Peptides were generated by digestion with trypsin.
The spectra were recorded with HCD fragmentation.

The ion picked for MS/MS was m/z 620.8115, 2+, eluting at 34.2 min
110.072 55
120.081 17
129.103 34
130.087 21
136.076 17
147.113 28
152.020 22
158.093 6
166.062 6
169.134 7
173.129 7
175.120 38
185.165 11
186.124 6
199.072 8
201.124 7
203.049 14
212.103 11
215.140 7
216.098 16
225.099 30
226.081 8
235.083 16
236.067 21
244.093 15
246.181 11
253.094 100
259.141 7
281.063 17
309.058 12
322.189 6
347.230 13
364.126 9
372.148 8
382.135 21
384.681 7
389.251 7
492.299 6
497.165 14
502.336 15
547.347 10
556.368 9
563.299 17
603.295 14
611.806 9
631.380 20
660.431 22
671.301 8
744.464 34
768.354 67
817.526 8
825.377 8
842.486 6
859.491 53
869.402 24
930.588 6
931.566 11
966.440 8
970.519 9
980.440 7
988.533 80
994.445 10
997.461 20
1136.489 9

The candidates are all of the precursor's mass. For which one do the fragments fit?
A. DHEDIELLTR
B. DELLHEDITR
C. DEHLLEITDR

Choose A, DHEDIELLTR.

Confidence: near certain, 99%
Fragment assignments: Imm-H = 110.072, y1-NH3 = 158.093, y1 = 175.120, int(LT) = 215.140, a2 = 225.099, b2-H2O = 235.083, b2 = 253.094, y2-NH3 = 259.141, b3-H2O = 364.126, b3 = 382.135, y3 = 389.251, b4 = 497.165, y4 = 502.336, y9^2 = 563.299, parent-H2O^2 = 611.806, y5 = 631.380, y6 = 744.464, y7 = 859.491, y8-H2O = 970.519, y8 = 988.533